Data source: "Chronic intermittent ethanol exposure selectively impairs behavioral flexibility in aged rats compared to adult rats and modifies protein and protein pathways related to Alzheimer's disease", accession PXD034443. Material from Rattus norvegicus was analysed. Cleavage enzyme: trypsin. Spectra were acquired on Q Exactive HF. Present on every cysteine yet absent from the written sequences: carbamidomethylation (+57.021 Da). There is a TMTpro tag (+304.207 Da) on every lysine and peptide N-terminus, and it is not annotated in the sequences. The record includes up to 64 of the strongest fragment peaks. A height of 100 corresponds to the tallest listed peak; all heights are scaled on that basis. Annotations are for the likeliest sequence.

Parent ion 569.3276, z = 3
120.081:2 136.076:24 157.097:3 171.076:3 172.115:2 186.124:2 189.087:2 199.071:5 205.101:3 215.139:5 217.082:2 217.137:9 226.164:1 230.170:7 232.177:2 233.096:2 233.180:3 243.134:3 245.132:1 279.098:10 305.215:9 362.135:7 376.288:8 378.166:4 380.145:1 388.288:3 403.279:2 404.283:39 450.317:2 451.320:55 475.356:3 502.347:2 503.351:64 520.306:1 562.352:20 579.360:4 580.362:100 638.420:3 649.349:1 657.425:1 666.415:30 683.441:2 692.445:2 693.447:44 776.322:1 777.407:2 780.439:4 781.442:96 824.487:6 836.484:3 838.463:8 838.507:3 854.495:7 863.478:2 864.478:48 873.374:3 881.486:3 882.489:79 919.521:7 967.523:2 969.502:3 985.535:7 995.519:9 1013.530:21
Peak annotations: y2 = 580.362 | b4 = 781.442 | b5 = 882.489 | b2 = 503.351 | y1 = 451.320 | b5-H2O = 864.478 | y3 = 693.447 | b1 = 404.283 | b3 = 666.415 | imm. Y = 136.076 | b6 = 1013.530 | y2-H2O = 562.352 | YD internal = 279.098 | intact tag = 305.215 | MI-CO internal = 217.137 | b6-H2O = 995.519 | a1 = 376.288 | a6 = 985.535 | a5 = 854.495 | YDT-H2O internal = 362.135 | y4 = 824.487 | IE-CO internal = 215.139 | DT-H2O internal = 199.071 | VYD internal = 378.166 | IE internal = 243.134 | TM-CO internal = 205.101 | a3 = 638.420 | a2 = 475.356 | DT internal = 217.082 | DT-CO internal = 189.087 | TM internal = 233.096 | YDT internal = 380.145 | MI internal = 245.132 | y1++ = 226.164
Suggested sequence: VVYDTMIEK 0.99
Mass error: -0.5 ppm
Explained intensity: 90%
Backbone bonds with an ion: 8 of 8
Source protein: Receptor-type tyrosine-protein phosphatase zeta (Ptprz1, Q62656)
Taxon: Rattus norvegicus
Precursor neutral mass: 1704.961 Da
Order not fixed by the main ion series: none